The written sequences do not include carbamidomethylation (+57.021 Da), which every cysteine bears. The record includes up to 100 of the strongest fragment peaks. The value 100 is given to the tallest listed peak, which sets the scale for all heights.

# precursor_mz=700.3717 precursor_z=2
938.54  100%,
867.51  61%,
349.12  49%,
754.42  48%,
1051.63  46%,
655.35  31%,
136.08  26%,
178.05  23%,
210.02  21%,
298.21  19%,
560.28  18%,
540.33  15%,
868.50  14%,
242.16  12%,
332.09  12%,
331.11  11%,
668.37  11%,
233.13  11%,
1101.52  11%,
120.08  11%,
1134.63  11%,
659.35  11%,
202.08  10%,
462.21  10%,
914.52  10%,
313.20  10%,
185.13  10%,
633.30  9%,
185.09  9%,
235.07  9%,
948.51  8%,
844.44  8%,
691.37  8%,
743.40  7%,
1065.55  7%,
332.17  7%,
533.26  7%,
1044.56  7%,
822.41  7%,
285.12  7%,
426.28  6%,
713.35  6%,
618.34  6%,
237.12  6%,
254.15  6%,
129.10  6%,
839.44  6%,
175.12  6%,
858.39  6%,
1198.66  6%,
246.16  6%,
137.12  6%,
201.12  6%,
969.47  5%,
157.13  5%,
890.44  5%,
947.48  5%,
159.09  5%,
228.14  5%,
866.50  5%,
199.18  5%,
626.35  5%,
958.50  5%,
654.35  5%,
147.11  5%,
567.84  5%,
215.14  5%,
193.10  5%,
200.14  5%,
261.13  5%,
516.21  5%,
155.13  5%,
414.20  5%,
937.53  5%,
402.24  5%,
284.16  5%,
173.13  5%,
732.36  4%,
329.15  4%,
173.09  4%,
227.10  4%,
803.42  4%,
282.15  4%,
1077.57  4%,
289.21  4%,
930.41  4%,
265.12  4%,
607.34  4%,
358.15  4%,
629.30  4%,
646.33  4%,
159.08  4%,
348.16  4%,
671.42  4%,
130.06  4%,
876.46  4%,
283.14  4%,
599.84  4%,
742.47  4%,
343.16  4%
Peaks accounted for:
* 137.12 = y1-18
* 155.13 = y1
* 157.13 = internal IA-28
* 159.08 = internal AS
* 185.13 = internal IA
* 200.14 = internal NL-28
* 202.08 = b2
* 228.14 = internal NL
* 233.13 = internal M[Oxidation]I-28
* 235.07 = internal SM[Oxidation]
* 242.16 = y2
* 261.13 = internal M[Oxidation]I
* 285.12 = b3-64
* 298.21 = internal IAL
* 313.20 = y3
* 329.15 = internal VDN
* 331.11 = b3-18
* 332.09 = b3-17
* 332.17 = internal M[Oxidation]IA
* 343.16 = internal DNL
* 348.16 = internal SM[Oxidation]I
* 349.12 = b3
* 426.28 = y4
* 462.21 = b4
* 516.21 = b5-17
* 540.33 = y5
* 567.84 = y11-64(2+)
* 599.84 = y11(2+)
* 629.30 = b6-17
* 646.33 = b6
* 655.35 = y6
* 668.37 = p-64(2+)
* 691.37 = p-18(2+)
* 754.42 = y7
* 867.51 = y8
* 938.54 = y9
* 1051.63 = y10
* 1198.66 = y11
Top hit: NSM[Oxidation]IALVDNLASK[Label:13C(6)15N(2)]
Posterior probability: 99%
Modifications: oxidation on M3 and a heavy SILAC label on K13 | Precursor error: +1.5 ppm | Source protein: Unconventional myosin-Id (MYO1D, O94832) | Location: 570-582 | Neutral mass: 1398.729 Da

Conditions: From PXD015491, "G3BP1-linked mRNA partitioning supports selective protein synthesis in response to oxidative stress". The origin of the sample is Homo sapiens. Proteolytic enzyme: trypsin. Instrument: Orbitrap Fusion Lumos; fragmentation: HCD.